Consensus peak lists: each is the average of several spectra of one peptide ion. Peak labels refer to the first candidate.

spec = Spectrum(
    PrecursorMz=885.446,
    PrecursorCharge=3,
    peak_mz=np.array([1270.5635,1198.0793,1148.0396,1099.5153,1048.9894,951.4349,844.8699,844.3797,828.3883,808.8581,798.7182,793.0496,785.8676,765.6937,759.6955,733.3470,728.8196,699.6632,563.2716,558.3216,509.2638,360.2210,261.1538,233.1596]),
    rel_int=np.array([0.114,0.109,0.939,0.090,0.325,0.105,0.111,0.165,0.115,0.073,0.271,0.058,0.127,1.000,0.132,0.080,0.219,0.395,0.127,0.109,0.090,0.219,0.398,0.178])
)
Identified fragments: y5 = 563.2716, y8 = 828.3883, y15^2 = 808.8581, y16^2 = 844.3797, y20^2 = 1048.9894, y21^2 = 1099.5153, y22^2 = 1148.0396, y22^3 = 765.6937, y23^3 = 798.7182, b2 = 261.1538, b3 = 360.2210, b5 = 558.3216, a2 = 233.1596, int PTPVN = 509.2638, y16^2 isotope = 844.8699
Match: FLVPTPVNVASEQMAELGAHSETAR, high
Mods: none | Theoretical neutral mass: 2653.3170 Da | Matched intensity: 76% | Cleavages seen: 8 of 24 | Stretches of unproven order: F1-L2, P6-V9, S11-L17, G18-H20, S21-R25

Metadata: Organism of origin: Zea mays. The fragmentation method was CID.